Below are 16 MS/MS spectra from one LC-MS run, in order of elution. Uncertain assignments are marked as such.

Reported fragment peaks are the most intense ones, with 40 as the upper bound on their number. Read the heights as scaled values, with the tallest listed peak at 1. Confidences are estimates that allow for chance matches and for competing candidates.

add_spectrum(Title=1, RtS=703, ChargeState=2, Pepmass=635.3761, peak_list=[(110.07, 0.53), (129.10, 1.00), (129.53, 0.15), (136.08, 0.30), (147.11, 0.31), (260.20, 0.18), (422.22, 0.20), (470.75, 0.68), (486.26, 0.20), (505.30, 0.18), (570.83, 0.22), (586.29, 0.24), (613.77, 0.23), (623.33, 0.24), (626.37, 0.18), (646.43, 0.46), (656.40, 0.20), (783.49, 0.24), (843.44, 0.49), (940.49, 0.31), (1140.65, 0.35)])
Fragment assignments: -
Top hit: no peptide assigned

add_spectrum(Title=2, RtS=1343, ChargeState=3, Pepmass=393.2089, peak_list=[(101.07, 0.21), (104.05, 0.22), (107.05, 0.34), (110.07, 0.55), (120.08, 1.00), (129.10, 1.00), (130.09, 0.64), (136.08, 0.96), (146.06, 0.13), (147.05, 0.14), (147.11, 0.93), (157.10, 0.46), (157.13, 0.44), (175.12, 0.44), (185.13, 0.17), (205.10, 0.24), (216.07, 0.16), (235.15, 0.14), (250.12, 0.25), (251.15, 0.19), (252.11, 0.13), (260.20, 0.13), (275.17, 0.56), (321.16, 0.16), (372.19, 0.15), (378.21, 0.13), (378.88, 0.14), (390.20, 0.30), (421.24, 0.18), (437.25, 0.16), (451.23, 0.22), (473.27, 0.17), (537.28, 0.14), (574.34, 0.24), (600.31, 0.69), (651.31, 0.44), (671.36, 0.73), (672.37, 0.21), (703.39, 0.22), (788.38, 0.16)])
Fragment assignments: y1 +K at 147.11, y2 +L at 260.20, y4 +WQ at 574.34, y5 +E at 703.39, y7++ +NK at 473.27, y1-H2O at 129.10, y1-NH3 at 130.09, a2 at 205.10, internal NKE at 372.19, immonium Q at 101.07, immonium M at 104.05
Top hit: TMNKEWQLK [probable]
Chemical formula: C52H84N14O15S
Monoisotopic mass: 1176.5961 Da
Backbone bonds with an ion: 5 of 8
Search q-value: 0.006
Stretches of unproven order: T1-M2, N3-K4, W6-Q7

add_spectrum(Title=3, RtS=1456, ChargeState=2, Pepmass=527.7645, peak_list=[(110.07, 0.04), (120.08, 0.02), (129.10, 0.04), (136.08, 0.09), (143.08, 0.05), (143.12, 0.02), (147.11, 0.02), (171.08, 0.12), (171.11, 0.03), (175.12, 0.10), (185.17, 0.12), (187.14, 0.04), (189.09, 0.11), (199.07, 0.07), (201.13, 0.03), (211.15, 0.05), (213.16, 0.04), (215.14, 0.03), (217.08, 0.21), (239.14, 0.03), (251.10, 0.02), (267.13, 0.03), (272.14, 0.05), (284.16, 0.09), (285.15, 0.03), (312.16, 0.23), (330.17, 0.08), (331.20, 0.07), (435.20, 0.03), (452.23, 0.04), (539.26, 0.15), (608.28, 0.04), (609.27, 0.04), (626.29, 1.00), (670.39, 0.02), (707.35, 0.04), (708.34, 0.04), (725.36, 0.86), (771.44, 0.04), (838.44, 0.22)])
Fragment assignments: -
Top hit: none found

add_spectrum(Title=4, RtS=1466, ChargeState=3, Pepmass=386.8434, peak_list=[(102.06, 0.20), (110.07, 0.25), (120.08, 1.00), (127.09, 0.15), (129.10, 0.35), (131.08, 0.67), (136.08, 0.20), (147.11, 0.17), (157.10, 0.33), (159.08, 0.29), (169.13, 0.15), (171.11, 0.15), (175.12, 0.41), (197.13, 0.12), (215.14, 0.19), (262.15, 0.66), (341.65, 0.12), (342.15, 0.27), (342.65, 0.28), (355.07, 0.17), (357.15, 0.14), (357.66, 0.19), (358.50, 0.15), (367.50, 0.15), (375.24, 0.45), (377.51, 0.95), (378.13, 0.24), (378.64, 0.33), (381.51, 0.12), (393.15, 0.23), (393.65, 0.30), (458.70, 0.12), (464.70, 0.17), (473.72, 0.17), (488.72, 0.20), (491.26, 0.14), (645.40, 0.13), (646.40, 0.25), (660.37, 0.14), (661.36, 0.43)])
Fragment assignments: -
Top hit: unassigned

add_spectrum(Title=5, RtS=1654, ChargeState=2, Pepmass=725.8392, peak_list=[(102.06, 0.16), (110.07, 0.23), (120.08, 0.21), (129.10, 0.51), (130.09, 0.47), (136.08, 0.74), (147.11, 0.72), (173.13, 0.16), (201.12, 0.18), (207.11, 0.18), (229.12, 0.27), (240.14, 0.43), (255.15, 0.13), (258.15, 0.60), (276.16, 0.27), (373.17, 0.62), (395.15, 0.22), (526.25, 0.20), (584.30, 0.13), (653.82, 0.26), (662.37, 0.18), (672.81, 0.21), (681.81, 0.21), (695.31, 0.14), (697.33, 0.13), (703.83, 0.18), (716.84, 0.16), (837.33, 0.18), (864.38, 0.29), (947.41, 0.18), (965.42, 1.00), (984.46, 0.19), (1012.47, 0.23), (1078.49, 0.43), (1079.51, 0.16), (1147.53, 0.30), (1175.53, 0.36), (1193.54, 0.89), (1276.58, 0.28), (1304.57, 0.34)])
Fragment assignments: y1 +K at 147.11, y2 +E at 276.16, y11 at 1193.54, b2 +(ac)-SK at 258.15, b11 at 1175.53, b12 +E at 1304.57, y1-H2O at 129.10, y1-NH3 at 130.09, y3-H2O at 373.17, b2-H2O at 240.14, a1 at 102.06, a11 at 1147.53, a12 at 1276.58, parent-H2O++ at 716.84
Top hit: (ac)-SKNQSVSASEDEK [possible]

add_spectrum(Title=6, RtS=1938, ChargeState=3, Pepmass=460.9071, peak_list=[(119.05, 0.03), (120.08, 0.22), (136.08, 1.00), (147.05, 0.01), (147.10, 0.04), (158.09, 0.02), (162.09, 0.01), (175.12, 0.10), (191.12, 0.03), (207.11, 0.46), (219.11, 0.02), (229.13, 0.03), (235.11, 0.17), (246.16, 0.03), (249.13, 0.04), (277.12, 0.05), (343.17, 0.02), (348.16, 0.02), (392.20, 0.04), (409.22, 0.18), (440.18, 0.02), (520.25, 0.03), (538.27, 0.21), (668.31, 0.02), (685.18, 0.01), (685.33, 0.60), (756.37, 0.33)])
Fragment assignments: -
Top hit: no reliable match

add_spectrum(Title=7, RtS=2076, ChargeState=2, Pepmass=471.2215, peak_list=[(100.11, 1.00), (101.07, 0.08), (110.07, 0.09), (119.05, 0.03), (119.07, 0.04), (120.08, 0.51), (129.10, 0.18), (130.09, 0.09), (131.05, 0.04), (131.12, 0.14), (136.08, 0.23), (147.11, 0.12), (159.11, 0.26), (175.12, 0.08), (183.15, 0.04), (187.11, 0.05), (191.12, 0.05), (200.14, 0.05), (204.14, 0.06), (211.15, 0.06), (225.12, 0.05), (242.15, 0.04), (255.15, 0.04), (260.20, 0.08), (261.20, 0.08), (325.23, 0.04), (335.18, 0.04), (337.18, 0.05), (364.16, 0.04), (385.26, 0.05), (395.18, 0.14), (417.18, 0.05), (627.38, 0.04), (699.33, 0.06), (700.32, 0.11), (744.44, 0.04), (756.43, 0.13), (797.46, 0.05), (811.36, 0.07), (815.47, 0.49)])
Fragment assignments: -
Top hit: not identified

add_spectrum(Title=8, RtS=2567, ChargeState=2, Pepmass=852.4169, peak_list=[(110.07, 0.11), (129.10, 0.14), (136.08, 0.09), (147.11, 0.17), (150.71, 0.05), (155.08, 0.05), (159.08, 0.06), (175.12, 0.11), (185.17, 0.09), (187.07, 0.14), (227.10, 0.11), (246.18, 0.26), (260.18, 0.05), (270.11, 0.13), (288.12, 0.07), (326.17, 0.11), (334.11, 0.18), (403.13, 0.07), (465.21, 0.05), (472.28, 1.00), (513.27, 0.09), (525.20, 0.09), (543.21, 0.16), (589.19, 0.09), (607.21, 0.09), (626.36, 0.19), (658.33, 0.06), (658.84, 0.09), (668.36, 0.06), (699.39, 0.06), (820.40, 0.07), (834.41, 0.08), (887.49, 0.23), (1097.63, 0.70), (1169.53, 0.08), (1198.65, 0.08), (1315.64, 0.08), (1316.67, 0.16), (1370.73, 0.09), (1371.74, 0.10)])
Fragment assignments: -
Top hit: unknown

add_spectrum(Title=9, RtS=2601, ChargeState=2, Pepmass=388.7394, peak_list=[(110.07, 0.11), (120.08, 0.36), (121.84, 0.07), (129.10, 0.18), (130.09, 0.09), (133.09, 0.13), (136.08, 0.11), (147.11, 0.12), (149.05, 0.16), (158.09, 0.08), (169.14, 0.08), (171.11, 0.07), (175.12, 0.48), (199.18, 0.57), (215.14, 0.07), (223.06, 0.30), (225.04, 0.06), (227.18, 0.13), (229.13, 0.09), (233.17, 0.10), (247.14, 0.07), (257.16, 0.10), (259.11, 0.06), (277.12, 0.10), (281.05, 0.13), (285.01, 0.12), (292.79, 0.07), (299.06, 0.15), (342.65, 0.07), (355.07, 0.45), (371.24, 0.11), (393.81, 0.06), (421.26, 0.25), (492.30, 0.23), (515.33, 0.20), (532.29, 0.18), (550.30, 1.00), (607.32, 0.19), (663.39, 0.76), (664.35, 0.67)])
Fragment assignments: -
Top hit: no reliable match

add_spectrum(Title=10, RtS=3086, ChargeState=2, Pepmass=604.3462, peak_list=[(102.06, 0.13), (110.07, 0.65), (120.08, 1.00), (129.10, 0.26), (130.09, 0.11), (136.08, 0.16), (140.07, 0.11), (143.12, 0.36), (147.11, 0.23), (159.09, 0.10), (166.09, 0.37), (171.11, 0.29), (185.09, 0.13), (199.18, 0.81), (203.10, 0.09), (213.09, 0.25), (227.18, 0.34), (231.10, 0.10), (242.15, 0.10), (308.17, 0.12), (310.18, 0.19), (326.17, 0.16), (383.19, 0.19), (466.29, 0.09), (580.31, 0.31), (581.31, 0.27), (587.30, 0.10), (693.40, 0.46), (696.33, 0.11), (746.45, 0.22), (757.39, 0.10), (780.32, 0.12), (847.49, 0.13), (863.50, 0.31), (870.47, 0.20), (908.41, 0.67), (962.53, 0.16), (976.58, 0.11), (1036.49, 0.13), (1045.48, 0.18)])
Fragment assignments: y1 +K at 147.11, y2 +Y at 310.18, y5 +GNV at 580.31, y6 +I at 693.40, y8 +GI at 863.50, y9 +L at 976.58, b2 +ET at 231.10, y1-H2O at 129.10, y1-NH3 at 130.09, b2-H2O at 213.09, b3-H2O at 326.17, b4-H2O at 383.19, a1 at 102.06, a2 at 203.10, immonium Y at 136.08
Top hit: ETLGIIGNVYK at M+1 [probable]
Chemical formula: C55H91N13O17
Monoisotopic mass: 1205.6656 Da
Backbone bonds with an ion: 6 of 10
Stretches of unproven order: E1-T2, G4-I5, G7-V9

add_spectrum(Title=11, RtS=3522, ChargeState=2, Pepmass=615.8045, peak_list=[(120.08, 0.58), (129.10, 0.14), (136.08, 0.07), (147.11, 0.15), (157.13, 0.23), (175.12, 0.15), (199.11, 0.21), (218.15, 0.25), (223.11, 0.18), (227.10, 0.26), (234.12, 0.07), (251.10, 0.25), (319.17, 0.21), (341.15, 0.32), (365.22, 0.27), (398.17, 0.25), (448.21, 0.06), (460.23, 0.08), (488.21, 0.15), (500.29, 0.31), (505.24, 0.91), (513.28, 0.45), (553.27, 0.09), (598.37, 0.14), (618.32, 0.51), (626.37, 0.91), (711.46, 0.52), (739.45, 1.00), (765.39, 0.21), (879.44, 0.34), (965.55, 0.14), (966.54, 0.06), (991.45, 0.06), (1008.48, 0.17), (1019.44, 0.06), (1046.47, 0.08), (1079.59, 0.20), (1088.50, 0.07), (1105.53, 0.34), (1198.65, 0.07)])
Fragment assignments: -
Top hit: none found

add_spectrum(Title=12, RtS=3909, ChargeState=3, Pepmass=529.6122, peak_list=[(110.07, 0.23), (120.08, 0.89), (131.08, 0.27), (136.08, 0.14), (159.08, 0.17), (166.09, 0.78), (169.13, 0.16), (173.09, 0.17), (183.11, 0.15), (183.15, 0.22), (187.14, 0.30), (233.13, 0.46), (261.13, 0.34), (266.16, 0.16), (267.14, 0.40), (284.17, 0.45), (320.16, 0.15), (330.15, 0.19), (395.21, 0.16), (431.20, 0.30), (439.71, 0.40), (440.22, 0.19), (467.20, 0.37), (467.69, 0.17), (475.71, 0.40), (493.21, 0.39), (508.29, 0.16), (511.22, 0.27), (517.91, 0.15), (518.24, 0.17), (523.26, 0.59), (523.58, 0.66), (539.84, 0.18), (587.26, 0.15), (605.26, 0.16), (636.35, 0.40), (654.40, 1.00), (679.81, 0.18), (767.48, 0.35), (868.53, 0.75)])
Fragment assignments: -
Top hit: none found

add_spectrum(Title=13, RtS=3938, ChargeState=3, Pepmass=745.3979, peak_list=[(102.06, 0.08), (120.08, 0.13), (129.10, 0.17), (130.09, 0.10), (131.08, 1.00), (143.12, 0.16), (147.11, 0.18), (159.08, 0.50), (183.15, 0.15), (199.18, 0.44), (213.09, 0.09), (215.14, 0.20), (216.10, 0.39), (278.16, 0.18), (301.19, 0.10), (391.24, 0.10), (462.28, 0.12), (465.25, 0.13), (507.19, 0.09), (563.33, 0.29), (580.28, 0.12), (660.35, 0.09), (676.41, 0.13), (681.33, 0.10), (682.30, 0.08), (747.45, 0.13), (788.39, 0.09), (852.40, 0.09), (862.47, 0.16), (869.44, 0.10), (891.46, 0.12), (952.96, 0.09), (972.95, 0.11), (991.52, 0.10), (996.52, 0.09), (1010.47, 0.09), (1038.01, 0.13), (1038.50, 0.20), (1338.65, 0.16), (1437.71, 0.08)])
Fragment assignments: -
Top hit: no reliable match
Several fragments fit a peptide of similar m/z: SAGLENSHVDMTEDAITALMK [z=3] - y1 at 147.11, b2 at 159.08, b3 at 216.10, y2 at 278.16, y3 at 391.24, y4 at 462.28, y8 at 862.47, y9 at 991.52, y13 at 1437.71

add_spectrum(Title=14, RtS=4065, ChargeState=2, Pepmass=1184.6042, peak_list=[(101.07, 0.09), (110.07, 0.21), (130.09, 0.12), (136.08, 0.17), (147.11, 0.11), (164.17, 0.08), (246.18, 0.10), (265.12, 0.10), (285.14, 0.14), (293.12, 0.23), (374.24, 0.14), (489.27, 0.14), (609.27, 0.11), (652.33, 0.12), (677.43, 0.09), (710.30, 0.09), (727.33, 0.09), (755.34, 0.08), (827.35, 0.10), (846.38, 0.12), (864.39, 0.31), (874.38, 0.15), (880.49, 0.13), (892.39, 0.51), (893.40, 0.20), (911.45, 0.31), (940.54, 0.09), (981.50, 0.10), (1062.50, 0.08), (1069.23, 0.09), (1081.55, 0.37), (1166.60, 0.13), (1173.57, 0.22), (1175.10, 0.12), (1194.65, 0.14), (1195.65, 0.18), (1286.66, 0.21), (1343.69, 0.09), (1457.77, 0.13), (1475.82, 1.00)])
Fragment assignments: -
Top hit: no reliable match

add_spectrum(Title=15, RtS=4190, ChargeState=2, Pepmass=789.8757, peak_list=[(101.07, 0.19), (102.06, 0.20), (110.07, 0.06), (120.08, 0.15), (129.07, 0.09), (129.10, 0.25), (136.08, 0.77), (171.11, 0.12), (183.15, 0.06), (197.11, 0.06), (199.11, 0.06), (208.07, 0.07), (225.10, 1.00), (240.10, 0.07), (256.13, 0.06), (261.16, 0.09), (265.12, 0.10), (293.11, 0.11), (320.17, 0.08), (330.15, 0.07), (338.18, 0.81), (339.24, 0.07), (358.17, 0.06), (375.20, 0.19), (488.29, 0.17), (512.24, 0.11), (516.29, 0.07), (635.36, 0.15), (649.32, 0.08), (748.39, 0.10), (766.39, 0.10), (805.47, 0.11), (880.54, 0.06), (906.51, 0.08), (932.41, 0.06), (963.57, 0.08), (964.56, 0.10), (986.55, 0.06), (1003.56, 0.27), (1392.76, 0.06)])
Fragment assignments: -
Top hit: none found

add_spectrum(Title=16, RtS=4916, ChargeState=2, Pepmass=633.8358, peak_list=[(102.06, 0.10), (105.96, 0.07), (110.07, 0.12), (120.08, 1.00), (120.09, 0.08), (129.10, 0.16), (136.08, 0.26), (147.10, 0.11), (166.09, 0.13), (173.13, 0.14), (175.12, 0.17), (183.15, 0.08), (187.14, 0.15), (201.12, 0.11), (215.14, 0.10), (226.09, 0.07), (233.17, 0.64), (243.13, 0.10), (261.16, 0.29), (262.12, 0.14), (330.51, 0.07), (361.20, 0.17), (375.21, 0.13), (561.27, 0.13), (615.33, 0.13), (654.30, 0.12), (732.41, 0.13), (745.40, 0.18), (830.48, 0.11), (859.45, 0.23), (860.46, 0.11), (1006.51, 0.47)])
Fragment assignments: -
Top hit: unassigned

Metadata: Source species: Saccharomyces cerevisiae. Sample details: material: mitochondria; genotype: fmp40 deletion; method: Orbitrap Exploris 480, DDA positive mode. Proteins were subjected to digestion with trypsin. The fragmentation method was HCD.